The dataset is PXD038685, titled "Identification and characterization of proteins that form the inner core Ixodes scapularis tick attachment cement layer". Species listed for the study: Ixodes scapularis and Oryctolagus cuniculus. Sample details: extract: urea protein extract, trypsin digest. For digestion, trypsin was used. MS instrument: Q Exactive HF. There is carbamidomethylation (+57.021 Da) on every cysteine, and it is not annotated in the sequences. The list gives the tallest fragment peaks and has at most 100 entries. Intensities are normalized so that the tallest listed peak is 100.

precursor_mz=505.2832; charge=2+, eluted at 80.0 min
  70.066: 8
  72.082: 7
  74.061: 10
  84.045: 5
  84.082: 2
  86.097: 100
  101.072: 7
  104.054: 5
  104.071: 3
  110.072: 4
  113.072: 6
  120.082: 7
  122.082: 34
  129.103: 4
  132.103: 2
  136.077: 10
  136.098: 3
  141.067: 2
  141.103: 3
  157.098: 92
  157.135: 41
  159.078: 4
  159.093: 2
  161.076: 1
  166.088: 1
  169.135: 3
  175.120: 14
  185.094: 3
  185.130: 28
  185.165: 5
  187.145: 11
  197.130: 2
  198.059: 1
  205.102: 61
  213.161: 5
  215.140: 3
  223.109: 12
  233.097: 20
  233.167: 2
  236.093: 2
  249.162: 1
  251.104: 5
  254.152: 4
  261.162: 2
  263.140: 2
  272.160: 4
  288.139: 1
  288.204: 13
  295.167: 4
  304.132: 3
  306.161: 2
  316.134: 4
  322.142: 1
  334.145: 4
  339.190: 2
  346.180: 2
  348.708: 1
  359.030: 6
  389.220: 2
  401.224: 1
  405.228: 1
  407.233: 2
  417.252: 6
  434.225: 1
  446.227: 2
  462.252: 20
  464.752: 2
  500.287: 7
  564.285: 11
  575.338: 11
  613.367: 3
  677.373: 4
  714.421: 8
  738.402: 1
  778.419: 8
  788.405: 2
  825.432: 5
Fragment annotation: 72.08 imm. V, 86.10 imm. L/I, 104.05 imm. M, 136.08 imm. Y, 157.14 a2, 175.12 y1, 185.13 b2, 254.15 b3-H2O, 272.16 b3, 288.14 internal GVM, 304.13 internal ASY-H2O, 306.16 y2, 322.14 internal ASY, 401.22 internal LGVM, 405.23 y3, 462.25 y4, 575.34 y5, 738.40 y6, 825.43 y7
ID: IASYLGVMR [0.99]
Modified residues: none | Matched intensity: 38% | Backbone bonds with an ion: 7 of 8 | Protein match: Vitellogenin domain-containing protein (IscW_ISCW004526, B7PH02) | Species: Ixodes scapularis | Neutral mass: 1008.552 Da | Stretches of unproven order: I1-A2
Likely also present: TMTLM[Oxidation]EIR, charge 2, m/z 505.76; its peaks: 233.10 b2, 288.20 y2, 334.15 b3, 564.29 y4, 677.37 y5, 778.42 y6